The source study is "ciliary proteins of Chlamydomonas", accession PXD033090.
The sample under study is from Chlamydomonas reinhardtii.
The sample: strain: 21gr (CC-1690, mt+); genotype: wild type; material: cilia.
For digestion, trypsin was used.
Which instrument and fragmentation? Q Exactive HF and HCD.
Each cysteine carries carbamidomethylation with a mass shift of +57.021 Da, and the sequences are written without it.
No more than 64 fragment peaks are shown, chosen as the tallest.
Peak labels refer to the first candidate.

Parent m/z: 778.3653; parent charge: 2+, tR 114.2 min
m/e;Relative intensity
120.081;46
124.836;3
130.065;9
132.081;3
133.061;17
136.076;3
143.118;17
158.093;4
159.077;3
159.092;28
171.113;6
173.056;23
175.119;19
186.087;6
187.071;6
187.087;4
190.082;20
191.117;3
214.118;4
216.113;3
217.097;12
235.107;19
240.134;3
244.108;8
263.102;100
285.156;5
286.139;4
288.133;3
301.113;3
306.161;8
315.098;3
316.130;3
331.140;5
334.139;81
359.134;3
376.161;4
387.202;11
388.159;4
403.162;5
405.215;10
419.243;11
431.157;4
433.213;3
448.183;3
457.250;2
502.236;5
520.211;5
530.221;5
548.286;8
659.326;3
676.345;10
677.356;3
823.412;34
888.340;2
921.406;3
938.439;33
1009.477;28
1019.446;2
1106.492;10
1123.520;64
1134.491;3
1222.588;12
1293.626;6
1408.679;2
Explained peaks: 175.119 -> y1 +R, 306.161 -> y2 +M, 419.243 -> y3 +L, 548.286 -> y4 +E, 676.345 -> y5 +Q, 823.412 -> y6 +F, 938.439 -> y7 +D, 1009.477 -> y8 +A, 1123.520 -> y9 +N, 1222.588 -> y10 +V, 1293.626 -> y11 +A, 263.102 -> b2 +FD, 334.139 -> b3 +A, 158.093 -> y1-NH3, 921.406 -> y7-NH3, 1106.492 -> y9-NH3, 316.130 -> b3-H2O, 530.221 -> b5-NH3, 235.107 -> a2, 143.118 -> int. AV-CO, 159.077 -> int. DA-CO, 171.113 -> int. AV, 186.087 -> int. NA, 187.071 -> int. DA, 214.118 -> int. VN, 285.156 -> int. AVN, 286.139 -> int. DAV, 301.113 -> int. NAD, 448.183 -> int. NADF, 502.236 -> int. QELM, 120.081 -> F immonium
Best match: FDAVNADFQELMR 99%
Precursor error: +1.5 ppm; Cleavages seen: 11 of 12; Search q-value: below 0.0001; Order taken from the database: F1-D2